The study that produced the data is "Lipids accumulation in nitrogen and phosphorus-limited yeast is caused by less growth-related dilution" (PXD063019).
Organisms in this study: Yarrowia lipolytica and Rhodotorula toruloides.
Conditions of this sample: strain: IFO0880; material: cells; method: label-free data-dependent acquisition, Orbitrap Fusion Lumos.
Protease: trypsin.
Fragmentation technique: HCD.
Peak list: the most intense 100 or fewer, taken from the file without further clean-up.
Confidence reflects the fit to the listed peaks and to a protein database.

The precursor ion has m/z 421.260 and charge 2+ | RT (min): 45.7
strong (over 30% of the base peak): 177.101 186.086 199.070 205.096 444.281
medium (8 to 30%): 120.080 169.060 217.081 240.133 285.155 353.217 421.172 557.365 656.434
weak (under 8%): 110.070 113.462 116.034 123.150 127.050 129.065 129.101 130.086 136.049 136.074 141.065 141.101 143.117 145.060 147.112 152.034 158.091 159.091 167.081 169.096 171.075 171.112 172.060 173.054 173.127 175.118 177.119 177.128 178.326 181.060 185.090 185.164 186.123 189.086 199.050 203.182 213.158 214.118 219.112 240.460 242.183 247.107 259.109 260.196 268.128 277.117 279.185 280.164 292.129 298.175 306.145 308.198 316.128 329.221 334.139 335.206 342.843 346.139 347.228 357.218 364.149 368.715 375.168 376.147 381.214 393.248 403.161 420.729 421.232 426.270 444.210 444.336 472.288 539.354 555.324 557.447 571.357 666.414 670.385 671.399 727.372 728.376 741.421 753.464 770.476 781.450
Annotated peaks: [(444.281, "y4+"), (186.086, "b2+"), (557.365, "y5+"), (656.434, "y6+"), (169.060, "b2-NH3+"), (285.155, "b3+"), (280.164, "int. LPS-H2O"), (260.196, "y2+"), (347.228, "y3+"), (770.476, "y7+"), (539.354, "y5-H2O+"), (147.112, "y1+"), (426.270, "y4-H2O+"), (298.175, "int. LPS"), (268.128, "b3-NH3+"), (158.091, "a2+"), (129.101, "y1-H2O+"), (329.221, "y3-H2O+"), (130.086, "y1-NH3+"), (381.214, "b4-NH3+"), (279.185, "y5++")]
Call: ANVLPSIK - 0.99
Modifications: none
Formula: C38H68N10O11
Calculated mass: 840.5069 Da
Observed mass: 840.505 Da